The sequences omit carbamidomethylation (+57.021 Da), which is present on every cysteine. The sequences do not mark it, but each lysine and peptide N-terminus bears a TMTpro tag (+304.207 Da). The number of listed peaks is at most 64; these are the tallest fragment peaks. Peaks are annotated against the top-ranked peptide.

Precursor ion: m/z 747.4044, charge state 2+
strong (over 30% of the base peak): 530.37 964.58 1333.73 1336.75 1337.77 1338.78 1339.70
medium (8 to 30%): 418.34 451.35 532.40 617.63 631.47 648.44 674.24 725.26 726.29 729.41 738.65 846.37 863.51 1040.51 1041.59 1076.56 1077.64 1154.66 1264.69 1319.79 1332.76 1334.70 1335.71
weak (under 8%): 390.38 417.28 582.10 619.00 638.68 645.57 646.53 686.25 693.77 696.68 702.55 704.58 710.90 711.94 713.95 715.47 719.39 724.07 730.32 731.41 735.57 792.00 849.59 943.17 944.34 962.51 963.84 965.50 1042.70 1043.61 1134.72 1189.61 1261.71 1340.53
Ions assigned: y4 417.28 | y5 +I 530.37 | y7 +W(+31.99)D 863.51 | y8 +V 962.51 | y9 +N 1076.56 | b1 +L 418.34 | b2 +N 532.40 | b3 +V 631.47 | b4 +W(+31.99) 849.59 | b5 +D 964.58 | b7 +IG 1134.72 | b9 +GQ 1319.79 | y7-NH3 846.37 | a1 390.38 | p-H2O 2+ 738.65 | b5 13C 965.50
Top hit: LNVW(+31.99)DIGGQR
Posterior probability: 0.90
Theoretical neutral mass: 1492.7959 Da | Precursor error: -1.1 ppm | Protein match: ADP-ribosylation factor-like protein 3 (ARL3, P36405) | Location: 63-72 | Protein's organism: Homo sapiens | Order taken from the database: G8-Q9

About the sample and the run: The sample was taken from Homo sapiens. The sample: strain: HEK293T; material: cell lysate, soluble fraction after heating; treatment: thermal gradient 42-62 °C (PISA); fraction: 2. Proteins were proteolysed with trypsin. Spectra from Orbitrap Eclipse, fragmentation method CID. MS2 resolution: low (0.5 m/z tolerance).